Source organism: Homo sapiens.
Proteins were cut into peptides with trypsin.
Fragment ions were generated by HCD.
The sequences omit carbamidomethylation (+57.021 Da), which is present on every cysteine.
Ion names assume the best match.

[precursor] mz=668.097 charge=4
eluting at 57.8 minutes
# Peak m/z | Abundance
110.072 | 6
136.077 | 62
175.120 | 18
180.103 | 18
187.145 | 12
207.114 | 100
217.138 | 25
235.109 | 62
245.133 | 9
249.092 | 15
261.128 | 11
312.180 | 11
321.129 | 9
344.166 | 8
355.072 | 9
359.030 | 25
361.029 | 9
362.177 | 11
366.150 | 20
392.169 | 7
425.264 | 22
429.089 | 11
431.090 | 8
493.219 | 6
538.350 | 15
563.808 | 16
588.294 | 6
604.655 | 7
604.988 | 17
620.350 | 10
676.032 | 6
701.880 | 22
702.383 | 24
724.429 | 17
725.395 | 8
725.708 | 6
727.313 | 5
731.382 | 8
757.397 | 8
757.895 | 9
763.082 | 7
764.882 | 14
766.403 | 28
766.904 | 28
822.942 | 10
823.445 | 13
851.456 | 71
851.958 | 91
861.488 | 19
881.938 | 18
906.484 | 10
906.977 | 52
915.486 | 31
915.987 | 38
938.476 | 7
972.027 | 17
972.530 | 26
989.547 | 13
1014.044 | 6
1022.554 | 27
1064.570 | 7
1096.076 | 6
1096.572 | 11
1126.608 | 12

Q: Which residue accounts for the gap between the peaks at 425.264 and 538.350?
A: The gap comes to 113.086. The residue that fits is leucine or isoleucine (L/I), residue mass 113.084.

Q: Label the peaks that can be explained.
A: 175.120 is y1, 312.180 is y2, 425.264 is y3, 538.350 is y4, 724.429 is y5, 861.488 is y6, 989.547 is y7, 1126.608 is y8, 563.808 is y8++, 620.350 is y9++, 701.880 is y10++, 766.403 is y11++, 822.942 is y12++, 851.456 is y13++, 915.486 is y14++, 972.027 is y15++, 1022.554 is y16++, 1096.076 is y17++, 235.109 is b2, 366.150 is b3, 727.313 is b6, 972.530 is y7-NH3, 757.397 is y11-H2O++, 757.895 is y11-NH3++, 906.484 is y14-H2O++, 906.977 is y14-NH3++, 1014.044 is y16-NH3++, 207.114 is a2, 217.138 is int. ML-CO, 245.133 is int. ML, 249.092 is int. M(ox)T, 261.128 is int. LM(ox), 344.166 is int. LM(ox)T-H2O, 362.177 is int. LM(ox)T, 392.169 is int. MLM(ox), 493.219 is int. MLM(ox)T, 110.072 is H immonium, 136.077 is Y immonium, 702.383 is y10++ iso1, 766.904 is y11++ iso1, 823.445 is y12++ iso1, 851.958 is y13++ iso1, 915.987 is y14++ iso1, 1096.572 is y17++ iso1

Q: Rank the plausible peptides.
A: AYMLM(ox)TLQGLEYLHQHWILHR
Posterior probability: 98%

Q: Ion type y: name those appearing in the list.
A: y1, y2, y3, y4, y5, y6, y7, y8, y9, y10, y11, y12, y13, y14, y15, y16 and y17.